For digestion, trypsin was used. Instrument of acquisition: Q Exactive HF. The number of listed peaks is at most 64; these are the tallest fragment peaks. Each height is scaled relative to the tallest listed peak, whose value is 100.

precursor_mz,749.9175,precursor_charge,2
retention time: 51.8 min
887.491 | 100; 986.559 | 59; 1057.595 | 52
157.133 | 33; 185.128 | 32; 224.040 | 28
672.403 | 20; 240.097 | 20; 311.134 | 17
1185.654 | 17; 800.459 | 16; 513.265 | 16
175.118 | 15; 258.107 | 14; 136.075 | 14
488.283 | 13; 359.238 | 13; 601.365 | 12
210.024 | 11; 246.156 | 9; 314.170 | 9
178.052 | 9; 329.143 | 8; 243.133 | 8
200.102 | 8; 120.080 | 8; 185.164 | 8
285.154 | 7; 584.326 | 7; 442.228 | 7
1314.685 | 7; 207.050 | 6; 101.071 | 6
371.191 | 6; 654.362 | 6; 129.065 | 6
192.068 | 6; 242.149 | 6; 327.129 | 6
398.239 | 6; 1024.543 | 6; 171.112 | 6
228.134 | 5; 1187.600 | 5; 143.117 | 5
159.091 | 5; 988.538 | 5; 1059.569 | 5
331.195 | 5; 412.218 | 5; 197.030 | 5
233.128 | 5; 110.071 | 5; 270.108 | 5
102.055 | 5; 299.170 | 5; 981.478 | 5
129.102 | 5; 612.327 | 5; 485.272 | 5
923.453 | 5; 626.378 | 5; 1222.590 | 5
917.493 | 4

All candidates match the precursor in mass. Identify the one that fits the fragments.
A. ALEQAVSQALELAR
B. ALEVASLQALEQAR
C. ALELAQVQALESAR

A, namely ALEQAVSQALELAR.

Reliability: 99%
What each peak is:
101.071: imm Q
102.055: imm E
143.117: int(AV-CO)
157.133: a2+
171.112: int(AV)
175.118: y1+
185.128: b2+
200.102: int(QA)
240.097: int(EQ-H2O)
243.133: int(LE)
246.156: y2+
258.107: int(EQ)
299.170: int(QAV)
311.134: int(EQA-H2O)
314.170: b3+
329.143: int(EQA)
359.238: y3+
371.191: int(LEQ)
442.228: b4+
485.272: y9-NH3++
488.283: y4+
513.265: b5+
584.326: y11-H2O++
601.365: y5+
612.327: b6+
672.403: y6+
800.459: y7+
887.491: y8+
986.559: y9+
1057.595: y10+
1185.654: y11+
1314.685: y12+